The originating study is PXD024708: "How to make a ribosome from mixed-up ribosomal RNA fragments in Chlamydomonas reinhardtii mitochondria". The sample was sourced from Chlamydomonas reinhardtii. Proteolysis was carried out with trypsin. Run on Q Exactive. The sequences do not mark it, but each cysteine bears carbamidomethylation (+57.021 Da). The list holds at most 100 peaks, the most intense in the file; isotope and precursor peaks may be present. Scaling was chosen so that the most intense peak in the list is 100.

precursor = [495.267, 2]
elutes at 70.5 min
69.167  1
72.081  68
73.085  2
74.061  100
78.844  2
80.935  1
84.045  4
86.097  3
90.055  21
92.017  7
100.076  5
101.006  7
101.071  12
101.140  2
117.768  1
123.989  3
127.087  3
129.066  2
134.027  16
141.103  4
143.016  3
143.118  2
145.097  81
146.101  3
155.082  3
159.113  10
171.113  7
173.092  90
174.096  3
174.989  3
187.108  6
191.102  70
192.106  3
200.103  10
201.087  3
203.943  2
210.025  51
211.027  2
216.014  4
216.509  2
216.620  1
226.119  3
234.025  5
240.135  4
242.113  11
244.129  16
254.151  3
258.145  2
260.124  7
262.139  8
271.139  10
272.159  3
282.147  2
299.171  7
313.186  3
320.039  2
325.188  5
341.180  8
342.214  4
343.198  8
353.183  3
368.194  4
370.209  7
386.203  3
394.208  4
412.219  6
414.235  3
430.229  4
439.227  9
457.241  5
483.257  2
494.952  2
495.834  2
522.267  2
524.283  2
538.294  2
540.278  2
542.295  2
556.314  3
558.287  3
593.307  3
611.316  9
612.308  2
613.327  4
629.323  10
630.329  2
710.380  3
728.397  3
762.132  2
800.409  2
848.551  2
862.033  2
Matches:
1) TASVAQAVATA: secure, 99%
PTMs: none | Formula: C41H72N12O16 | Monoisotopic mass: 988.5189 Da | Intensity explained: 76% | Bonds covered: 8 of 10 | Source protein: Uncharacterized protein (CHLRE_09g392579v5, A8J070) | Order not shown by the fragments: T1-A2, V4-A5
Identified fragments:
| m/z | ion |
|---|---|
| 74.061 | a1 |
| 173.092 | b2 |
| 145.097 | a2 |
| 191.102 | y2 |
| 72.081 | Imm-V |
| 90.055 | y1 |
| 244.129 | y3-H2O |
| 101.071 | Imm-Q |
| 242.113 | b3-H2O |
| 200.103 | internal AQ |
| 159.113 | internal SV-CO |
| 629.323 | b7 |
| 271.139 | internal AQA |
| 611.316 | b7-H2O |
| 341.180 | b4-H2O |
| 343.198 | y4-H2O |
| 262.139 | y3 |
| 260.124 | b3 |
| 171.113 | internal VA |
| 370.209 | internal VAQA |
| 299.171 | internal VAQ |
| 187.108 | internal SV |
| 412.219 | b5-H2O |
| 613.327 | y7-H2O |
| 240.135 | internal ASV-H2O |
| 84.045 | Imm-Q-NH3 |
| 430.229 | b5 |
| 155.082 | b2-H2O |
| 174.096 | b2 13C |
| 558.287 | b6 |
| 414.235 | y5-H2O |
| 192.106 | y2 13C |
| 386.203 | internal SVAQ |
| 728.397 | b8 |
| 146.101 | a2 13C |
| 272.159 | internal VAT |
| 710.380 | b8-H2O |
| 254.151 | internal VAT-H2O |
| 258.145 | internal ASV |
| 143.118 | internal VA-CO |
| 540.278 | b6-H2O |
| 73.085 | Imm-V 13C |
| 630.329 | b7 13C |
| 800.409 | y9-NH3 |
| 542.295 | y6-H2O |